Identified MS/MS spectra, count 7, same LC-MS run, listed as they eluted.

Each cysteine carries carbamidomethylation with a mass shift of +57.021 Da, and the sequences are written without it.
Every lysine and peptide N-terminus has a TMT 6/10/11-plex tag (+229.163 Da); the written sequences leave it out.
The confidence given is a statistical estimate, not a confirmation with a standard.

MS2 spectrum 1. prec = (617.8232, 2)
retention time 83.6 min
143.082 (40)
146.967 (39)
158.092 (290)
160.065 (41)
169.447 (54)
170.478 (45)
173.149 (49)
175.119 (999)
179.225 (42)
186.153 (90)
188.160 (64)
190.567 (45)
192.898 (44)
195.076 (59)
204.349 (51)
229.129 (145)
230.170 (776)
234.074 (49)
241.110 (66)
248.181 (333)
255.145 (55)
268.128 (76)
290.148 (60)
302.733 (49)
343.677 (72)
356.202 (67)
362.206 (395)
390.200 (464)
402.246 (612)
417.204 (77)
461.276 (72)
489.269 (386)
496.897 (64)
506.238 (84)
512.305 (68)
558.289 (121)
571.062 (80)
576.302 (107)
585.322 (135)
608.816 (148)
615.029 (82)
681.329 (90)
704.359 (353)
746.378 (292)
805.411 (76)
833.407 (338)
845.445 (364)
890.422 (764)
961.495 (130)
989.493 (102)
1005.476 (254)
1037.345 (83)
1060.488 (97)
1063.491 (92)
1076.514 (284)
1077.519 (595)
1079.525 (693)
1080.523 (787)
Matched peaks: y1-NH3+ at 158.092, y1+ at 175.119, y2-NH3+ at 229.129, intact tag at 230.170, a1+ at 362.206, b1+ at 390.200, y4+ at 402.246, a2+ at 461.276, b2+ at 489.269, b3-H2O+ at 558.289, b3+ at 576.302, precursor-H2O++ at 608.816, b4+ at 704.359, y7+ at 746.378, a5+ at 805.411, b5+ at 833.407, y8+ at 845.445, b6+ at 890.422, a7+ at 961.495, b7+ at 989.493
Putative peptide: CVSQEGVAR
Reliability: 99%

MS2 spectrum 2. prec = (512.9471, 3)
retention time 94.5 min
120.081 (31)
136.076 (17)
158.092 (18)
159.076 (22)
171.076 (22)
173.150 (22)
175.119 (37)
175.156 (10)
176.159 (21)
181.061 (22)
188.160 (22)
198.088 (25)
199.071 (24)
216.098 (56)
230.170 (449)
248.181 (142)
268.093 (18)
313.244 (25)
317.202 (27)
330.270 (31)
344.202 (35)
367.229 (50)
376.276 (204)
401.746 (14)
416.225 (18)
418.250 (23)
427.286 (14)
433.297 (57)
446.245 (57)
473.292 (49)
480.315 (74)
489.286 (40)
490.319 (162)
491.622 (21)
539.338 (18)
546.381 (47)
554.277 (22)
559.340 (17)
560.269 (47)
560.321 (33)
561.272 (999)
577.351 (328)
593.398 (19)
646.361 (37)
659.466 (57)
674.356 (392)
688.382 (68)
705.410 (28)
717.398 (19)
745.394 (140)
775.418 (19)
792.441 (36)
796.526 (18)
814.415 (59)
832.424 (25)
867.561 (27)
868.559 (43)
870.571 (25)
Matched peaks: int AS at 159.076, int SQ-H2O at 198.088, int SQ at 216.098, intact tag at 230.170, b1+ at 317.202, y4-H2O++ at 344.202, y1+ at 376.276, a2+ at 418.250, b2+ at 446.245, y2-NH3+ at 473.292, y2+ at 490.319, y3-H2O+ at 559.340, y3-NH3+ at 560.321, b3+ at 561.272, y3+ at 577.351, a4+ at 646.361, b4+ at 674.356, y4-NH3+ at 688.382, y4+ at 705.410, a5+ at 717.398, b5+ at 745.394, y5-NH3+ at 775.418, y5+ at 792.441, b6-H2O+ at 814.415, b6+ at 832.424
Putative peptide: SEDIASQSNK
Reliability: 99%

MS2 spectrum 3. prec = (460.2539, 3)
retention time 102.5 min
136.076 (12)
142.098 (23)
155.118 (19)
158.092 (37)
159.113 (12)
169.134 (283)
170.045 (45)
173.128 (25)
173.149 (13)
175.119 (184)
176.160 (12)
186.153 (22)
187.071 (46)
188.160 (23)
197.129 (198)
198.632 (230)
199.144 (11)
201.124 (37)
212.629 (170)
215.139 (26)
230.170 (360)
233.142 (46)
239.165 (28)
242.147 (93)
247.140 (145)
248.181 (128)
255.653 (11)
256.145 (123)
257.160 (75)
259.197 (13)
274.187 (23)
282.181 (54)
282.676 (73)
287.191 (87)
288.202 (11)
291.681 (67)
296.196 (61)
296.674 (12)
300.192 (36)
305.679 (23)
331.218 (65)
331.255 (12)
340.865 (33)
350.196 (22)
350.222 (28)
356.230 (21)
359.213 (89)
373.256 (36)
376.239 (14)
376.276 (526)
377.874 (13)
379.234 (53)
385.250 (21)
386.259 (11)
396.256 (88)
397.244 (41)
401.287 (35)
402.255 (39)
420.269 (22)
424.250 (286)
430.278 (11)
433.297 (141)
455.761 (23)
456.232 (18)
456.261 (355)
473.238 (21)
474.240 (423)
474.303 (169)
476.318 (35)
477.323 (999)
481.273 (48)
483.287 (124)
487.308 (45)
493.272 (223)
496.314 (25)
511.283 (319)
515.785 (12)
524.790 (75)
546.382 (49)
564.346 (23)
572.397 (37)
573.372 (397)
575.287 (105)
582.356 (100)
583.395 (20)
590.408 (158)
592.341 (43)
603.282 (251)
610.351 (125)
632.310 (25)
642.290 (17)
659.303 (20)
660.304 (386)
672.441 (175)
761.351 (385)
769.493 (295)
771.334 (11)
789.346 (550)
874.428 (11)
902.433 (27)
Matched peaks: intact tag at 230.170, y2++ at 239.165, y3-NH3++ at 287.191, a1+ at 331.218, b1+ at 359.213, y1+ at 376.276, b2-H2O+ at 456.232, b2+ at 474.240, y2+ at 477.323, y3-H2O+ at 572.397, a3+ at 575.287, y3+ at 590.408, b3+ at 603.282, a4+ at 632.310, b4-H2O+ at 642.290, b4+ at 660.304, a5+ at 761.351, b5-H2O+ at 771.334, b5+ at 789.346, b6+ at 902.433
Putative peptide: EDEGEITK
Reliability: 99%

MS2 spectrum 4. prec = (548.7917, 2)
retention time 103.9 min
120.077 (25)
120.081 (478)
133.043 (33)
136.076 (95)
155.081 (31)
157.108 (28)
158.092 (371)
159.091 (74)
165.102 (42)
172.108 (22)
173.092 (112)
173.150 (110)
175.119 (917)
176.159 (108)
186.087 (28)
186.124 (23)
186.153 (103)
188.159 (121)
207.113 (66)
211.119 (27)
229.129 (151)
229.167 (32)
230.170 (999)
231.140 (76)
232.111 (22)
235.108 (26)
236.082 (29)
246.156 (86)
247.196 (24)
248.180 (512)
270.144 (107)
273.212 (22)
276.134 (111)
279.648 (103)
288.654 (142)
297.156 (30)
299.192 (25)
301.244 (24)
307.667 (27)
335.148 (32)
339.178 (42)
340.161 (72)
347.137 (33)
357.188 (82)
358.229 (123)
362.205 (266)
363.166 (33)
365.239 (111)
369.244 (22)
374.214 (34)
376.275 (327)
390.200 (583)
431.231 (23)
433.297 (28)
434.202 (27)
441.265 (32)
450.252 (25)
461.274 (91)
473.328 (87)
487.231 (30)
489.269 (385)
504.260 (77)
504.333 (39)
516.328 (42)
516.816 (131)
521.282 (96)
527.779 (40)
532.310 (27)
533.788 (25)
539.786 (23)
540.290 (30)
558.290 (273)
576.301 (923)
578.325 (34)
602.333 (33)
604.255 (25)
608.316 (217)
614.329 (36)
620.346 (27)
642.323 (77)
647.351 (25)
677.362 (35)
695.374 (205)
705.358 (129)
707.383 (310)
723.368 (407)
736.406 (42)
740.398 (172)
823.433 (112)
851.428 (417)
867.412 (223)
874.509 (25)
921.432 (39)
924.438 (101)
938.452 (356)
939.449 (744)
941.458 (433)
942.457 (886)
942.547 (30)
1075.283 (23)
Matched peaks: Imm-F at 120.081, Imm-C(cam) at 133.043, y1-H2O+ at 157.108, y1-NH3+ at 158.092, y1+ at 175.119, int SF-CO at 207.113, y2-NH3+ at 229.129, intact tag at 230.170, int SF at 235.108, y2+ at 246.156, int FQ at 276.134, y3-NH3+ at 357.188, a1+ at 362.205, int SFQ at 363.166, y3+ at 374.214, b1+ at 390.200, int SFQA at 434.202, a2+ at 461.274, b2+ at 489.269, y4-NH3+ at 504.260, y4+ at 521.282, precursor-H2O++ at 539.786, precursor-H2O++ 13C at 540.290, b3-H2O+ at 558.290, b3+ at 576.301, y5+ at 608.316, a4+ at 695.374, b4-H2O+ at 705.358, y6+ at 707.383, b4+ at 723.368, a5+ at 823.433, b5+ at 851.428
Putative peptide: CVSFQAR
Reliability: 99%

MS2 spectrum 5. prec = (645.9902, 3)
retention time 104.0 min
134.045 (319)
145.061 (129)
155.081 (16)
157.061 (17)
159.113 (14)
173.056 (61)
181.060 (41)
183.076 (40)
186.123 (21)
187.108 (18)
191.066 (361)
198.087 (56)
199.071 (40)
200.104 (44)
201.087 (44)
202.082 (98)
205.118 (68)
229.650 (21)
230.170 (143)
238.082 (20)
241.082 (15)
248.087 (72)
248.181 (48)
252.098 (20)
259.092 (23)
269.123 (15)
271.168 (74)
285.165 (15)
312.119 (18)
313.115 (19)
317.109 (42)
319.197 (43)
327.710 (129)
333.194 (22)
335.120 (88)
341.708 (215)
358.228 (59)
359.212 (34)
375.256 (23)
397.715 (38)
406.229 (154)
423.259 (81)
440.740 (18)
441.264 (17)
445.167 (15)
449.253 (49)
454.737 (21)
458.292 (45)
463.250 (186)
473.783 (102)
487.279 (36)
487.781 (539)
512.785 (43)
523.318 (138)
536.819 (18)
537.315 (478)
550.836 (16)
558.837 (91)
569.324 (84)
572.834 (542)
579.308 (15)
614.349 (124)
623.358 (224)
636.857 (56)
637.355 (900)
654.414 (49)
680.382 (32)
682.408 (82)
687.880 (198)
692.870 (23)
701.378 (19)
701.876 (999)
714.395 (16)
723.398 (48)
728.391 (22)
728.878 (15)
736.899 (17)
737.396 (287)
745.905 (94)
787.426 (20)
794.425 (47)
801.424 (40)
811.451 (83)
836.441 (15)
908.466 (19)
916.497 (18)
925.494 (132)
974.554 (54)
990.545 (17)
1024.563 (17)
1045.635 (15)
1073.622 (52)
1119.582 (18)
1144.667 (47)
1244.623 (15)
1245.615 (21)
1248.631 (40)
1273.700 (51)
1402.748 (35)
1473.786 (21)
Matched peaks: y1+ at 134.045, int SG at 145.061, y2-H2O+ at 173.056, int AE-H2O at 183.076, y2+ at 191.066, int AQ at 200.104, int AE at 201.087, int SGG at 202.082, intact tag at 230.170, int EE-H2O at 241.082, y3+ at 248.087, int EE at 259.092, y4-H2O+ at 317.109, y4+ at 335.120, b1+ at 359.212, b3++ at 423.259, y5-H2O+ at 445.167, b4++ at 487.781, b5++ at 537.315, b6++ at 572.834, b7++ at 637.355, b8-H2O++ at 692.870, b8++ at 701.876, b9-H2O++ at 728.391, b9-NH3++ at 728.878, b9++ at 737.396, b10++ at 801.424, b4+ at 974.554, a5+ at 1045.635, b5+ at 1073.622, b6+ at 1144.667, b7+ at 1273.700, b8+ at 1402.748, b9+ at 1473.786
Putative peptide: EKEEVAEEAQSGGD
Reliability: 99%

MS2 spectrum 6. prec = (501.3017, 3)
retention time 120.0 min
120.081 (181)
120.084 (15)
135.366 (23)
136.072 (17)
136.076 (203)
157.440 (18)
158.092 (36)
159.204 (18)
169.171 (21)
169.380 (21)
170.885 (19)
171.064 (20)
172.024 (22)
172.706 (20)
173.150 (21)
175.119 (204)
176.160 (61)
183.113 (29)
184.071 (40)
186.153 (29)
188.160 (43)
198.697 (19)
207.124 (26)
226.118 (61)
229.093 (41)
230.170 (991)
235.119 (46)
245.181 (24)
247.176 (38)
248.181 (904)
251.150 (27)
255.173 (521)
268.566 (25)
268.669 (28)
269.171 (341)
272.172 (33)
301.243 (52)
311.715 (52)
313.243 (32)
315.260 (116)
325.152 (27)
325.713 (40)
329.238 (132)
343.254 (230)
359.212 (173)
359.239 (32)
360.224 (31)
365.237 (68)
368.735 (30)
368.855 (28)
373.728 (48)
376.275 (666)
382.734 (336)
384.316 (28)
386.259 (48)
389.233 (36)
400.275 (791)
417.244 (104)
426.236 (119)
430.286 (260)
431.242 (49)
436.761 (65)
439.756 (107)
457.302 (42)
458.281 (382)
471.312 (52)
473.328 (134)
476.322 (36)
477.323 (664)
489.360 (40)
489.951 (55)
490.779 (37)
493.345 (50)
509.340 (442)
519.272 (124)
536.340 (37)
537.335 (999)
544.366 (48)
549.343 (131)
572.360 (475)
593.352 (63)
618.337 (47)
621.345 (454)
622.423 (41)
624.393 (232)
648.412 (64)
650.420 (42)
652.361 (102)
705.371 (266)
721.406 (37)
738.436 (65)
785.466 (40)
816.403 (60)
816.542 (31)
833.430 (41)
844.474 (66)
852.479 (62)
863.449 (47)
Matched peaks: Imm-F at 120.081, int NN at 229.093, intact tag at 230.170, int HL at 251.150, b3++ at 269.171, a1+ at 315.260, b4++ at 325.713, b1+ at 343.254, b5-H2O++ at 373.728, y1+ at 376.275, b5++ at 382.734, b2+ at 400.275, b6-NH3++ at 431.242, b6++ at 439.756, y2+ at 477.323, a3+ at 509.340, b3+ at 537.335, a4+ at 622.423, y3+ at 624.393, b4+ at 650.420, y4-NH3+ at 721.406, y4+ at 738.436, y5+ at 852.479
Putative peptide: LGHLNNFTK
Reliability: 99%

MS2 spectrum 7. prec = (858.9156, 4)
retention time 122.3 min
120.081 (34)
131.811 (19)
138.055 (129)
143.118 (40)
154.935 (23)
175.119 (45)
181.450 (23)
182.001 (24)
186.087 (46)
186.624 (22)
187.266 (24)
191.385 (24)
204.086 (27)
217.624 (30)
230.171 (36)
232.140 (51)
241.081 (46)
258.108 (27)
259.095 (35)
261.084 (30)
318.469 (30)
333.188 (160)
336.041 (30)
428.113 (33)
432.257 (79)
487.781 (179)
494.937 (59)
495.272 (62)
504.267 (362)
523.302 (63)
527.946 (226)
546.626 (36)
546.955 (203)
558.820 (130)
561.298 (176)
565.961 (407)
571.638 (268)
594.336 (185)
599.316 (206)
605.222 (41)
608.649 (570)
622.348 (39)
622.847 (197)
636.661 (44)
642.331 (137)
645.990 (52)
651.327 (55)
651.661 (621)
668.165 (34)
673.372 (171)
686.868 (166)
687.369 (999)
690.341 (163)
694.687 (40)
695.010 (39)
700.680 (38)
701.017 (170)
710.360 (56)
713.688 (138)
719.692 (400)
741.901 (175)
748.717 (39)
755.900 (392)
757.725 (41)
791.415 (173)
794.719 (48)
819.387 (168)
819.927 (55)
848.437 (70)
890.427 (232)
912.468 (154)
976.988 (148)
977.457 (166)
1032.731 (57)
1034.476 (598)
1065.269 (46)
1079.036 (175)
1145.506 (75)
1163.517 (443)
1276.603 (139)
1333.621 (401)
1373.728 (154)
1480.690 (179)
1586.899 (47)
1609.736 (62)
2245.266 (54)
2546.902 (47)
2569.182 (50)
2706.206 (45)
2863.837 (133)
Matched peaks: Imm-F at 120.081, y1+ at 175.119, int GQ at 186.087, intact tag at 230.171, y2+ at 232.140, int EE-H2O at 241.081, int QE at 258.108, int EE at 259.095, y3+ at 333.188, y4+ at 432.257, b4++ at 487.781, b10+++ at 504.267, b5++ at 523.302, b11+++ at 527.946, b12+++ at 546.955, b6++ at 558.820, y5+ at 561.298, b13+++ at 565.961, b7++ at 594.336, b14+++ at 608.649, b8++ at 622.847, b15+++ at 651.661, b9++ at 687.369, y6+ at 690.341, b16+++ at 700.680, b17+++ at 719.692, b10++ at 755.900, b11++ at 791.415, y7+ at 819.387, b12++ at 819.927, b13++ at 848.437, y8+ at 890.427, b14++ at 912.468, b15++ at 976.988, y9+ at 977.457, y10+ at 1034.476, b17++ at 1079.036, y11-H2O+ at 1145.506, y11+ at 1163.517, y12+ at 1276.603, y13+ at 1333.621, b9+ at 1373.728, y14+ at 1480.690, y15+ at 1609.736
Putative peptide: EKEEAAAGEHAGGQEFGLEGSAEEEVTGR
Reliability: 99%

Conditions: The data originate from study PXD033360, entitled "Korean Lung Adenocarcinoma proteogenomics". The sample analysed here came from Homo sapiens. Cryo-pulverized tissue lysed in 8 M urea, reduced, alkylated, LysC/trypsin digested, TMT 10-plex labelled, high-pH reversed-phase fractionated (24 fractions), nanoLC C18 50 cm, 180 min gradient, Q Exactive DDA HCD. Digestion enzyme: trypsin. Precursors were fragmented using HCD; instrument: Q Exactive.